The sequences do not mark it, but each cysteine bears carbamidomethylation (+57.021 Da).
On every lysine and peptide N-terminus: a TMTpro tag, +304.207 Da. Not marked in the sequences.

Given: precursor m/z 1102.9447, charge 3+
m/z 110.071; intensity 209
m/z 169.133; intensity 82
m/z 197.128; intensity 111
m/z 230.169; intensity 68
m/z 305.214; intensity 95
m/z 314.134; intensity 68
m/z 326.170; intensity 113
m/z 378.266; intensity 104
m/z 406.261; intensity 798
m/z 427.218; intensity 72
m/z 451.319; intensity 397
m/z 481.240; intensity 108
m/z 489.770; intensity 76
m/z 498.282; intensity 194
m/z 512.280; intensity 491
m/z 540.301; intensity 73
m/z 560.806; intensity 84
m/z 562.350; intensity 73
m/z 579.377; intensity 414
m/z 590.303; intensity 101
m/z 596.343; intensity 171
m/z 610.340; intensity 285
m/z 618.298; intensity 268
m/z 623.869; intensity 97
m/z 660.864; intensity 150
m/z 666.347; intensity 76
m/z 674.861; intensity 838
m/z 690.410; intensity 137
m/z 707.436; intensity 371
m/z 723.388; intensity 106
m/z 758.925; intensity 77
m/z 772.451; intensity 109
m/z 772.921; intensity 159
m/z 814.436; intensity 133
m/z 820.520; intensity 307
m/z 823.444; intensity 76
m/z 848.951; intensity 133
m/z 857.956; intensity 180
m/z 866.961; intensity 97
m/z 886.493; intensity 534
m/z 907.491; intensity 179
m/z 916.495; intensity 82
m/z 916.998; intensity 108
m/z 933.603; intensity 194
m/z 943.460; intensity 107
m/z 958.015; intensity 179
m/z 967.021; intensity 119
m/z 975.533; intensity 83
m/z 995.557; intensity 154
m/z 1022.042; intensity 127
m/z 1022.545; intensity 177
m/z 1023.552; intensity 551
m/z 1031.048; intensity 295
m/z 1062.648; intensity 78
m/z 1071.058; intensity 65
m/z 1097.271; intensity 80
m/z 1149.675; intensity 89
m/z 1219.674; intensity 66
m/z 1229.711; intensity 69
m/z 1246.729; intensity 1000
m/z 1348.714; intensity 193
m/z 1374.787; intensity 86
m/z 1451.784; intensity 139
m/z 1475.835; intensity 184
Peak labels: [(451.319, "y1 +K"), (579.377, "y2 +Q"), (707.436, "y3 +Q"), (820.520, "y4 +L"), (933.603, "y5 +L"), (1062.648, "y6 +E"), (1149.675, "y7 +S"), (1246.729, "y8 +P"), (623.869, "y8²⁺"), (1374.787, "y9 +Q"), (1475.835, "y10 +T"), (406.261, "b1 +T"), (772.451, "b5"), (886.493, "b6 +N"), (1023.552, "b7 +H"), (512.280, "b7²⁺"), (560.806, "b8²⁺ +P"), (1219.674, "b9 +V"), (610.340, "b9²⁺"), (1348.714, "b10 +E"), (674.861, "b10²⁺"), (723.388, "b11²⁺ +P"), (772.921, "b12²⁺ +V"), (823.444, "b13²⁺ +T"), (866.961, "b14²⁺ +S"), (916.495, "b15²⁺ +V"), (967.021, "b16²⁺ +T"), (1031.048, "b17²⁺ +Q"), (562.350, "y2-NH3"), (690.410, "y3-NH3"), (1229.711, "y8-NH3"), (666.347, "b10-NH3²⁺"), (814.436, "b13-H2O²⁺"), (857.956, "b14-H2O²⁺"), (907.491, "b15-H2O²⁺"), (958.015, "b16-H2O²⁺"), (1022.042, "b17-H2O²⁺"), (1071.058, "b18-NH3²⁺"), (378.266, "a1"), (995.557, "a7"), (1097.271, "parent-NH3³⁺"), (169.133, "internal PV-CO"), (197.128, "internal PV"), (314.134, "internal PSE"), (326.170, "internal PVE"), (427.218, "internal EPVT"), (481.240, "internal PPTAN"), (540.301, "internal PSELL"), (618.298, "internal PPTANH"), (110.071, "immonium H"), (305.214, "tag ion"), (916.998, "b15²⁺ isotope"), (1022.545, "b17-H2O²⁺ isotope")]
Proposed peptide: TPPTANHPVEPVTSVTQPSELLQQK
Probability: 99%
Alternatives: n/a
Mods: only the fixed ones
Molecular formula: C134[13C]14H242N34[15N]4O46
Calculated monoisotopic mass: 3305.8117 Da
Precursor mass error: +0.2 ppm
Share of listed intensity explained: 90%
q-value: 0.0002
Source protein: Protein transport protein Sec24B (SEC24B, O95487)
Precursor neutral mass: 3305.812 Da
Residues whose order the peaks leave open: P2-A5

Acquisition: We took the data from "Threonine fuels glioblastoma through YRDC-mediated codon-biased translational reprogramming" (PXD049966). Species of origin: Homo sapiens. The study asks how threonine and the tRNA t6A-modifying enzyme YRDC support elevated translation in glioblastoma stem cells. Proteomes of patient-derived glioblastoma stem cells grown in control or threonine-altered medium were compared using multiplexed TMTpro labelling. Sample details: strain: GSC456; material: glioblastoma stem cells; health: glioblastoma; fraction: 04. The proteins underwent trypsin digestion. Precursors were fragmented using HCD; instrument: Orbitrap Fusion Lumos.